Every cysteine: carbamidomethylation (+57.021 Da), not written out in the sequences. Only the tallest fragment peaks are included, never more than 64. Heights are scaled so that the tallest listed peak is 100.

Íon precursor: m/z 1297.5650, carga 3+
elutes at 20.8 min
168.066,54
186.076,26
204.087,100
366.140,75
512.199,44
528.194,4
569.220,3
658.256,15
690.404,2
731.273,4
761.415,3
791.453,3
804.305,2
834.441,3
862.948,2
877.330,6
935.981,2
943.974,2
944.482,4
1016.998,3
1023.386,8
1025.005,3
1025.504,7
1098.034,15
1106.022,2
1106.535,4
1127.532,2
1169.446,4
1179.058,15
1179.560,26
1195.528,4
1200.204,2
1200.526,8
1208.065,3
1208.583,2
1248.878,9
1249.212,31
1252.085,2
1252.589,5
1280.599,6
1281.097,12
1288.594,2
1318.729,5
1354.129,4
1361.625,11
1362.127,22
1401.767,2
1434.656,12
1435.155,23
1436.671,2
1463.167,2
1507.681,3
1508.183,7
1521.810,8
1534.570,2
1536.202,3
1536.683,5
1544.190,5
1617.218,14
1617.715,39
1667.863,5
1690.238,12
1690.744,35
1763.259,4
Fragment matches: HexNAc 204.087 | HexHexNAc 366.140 | HexNAc-2H2O 168.066 | HexHexNAcFuc 512.199 | HexNAc-H2O 186.076 | Y1 1521.810 | Y4^2+i 1025.504 | Y1+Fuc 1667.863 | Y0 1318.729 | Hex2HexNAc 528.194 | Y3^2+i 944.482 | Y4^2 1025.005 | Y1^2 761.415 | Y1+Fuc^2 834.441 | y7 791.453 | Y3^2 943.974 | Y2^2 862.948 | Y2+Fuc^2 935.981 | Y5^2 1106.022 | y6 690.404
Putative peptide: KWNVTSLETLK carrying about 2571 Da of N-glycan of unsettled composition, taking the precursor as the M+1 isotope peak (probable)
Observed mass: 3889.673 Da

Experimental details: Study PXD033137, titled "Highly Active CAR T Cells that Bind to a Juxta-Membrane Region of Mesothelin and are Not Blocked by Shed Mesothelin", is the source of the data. In terms of species, the sample is from Homo sapiens. Sample details: extract: anti-MSLN affinity-purified shed MSLN, trypsin digest; fraction: fraction 4. Enzymatic digestion was performed using trypsin. These spectra were measured on Orbitrap Fusion.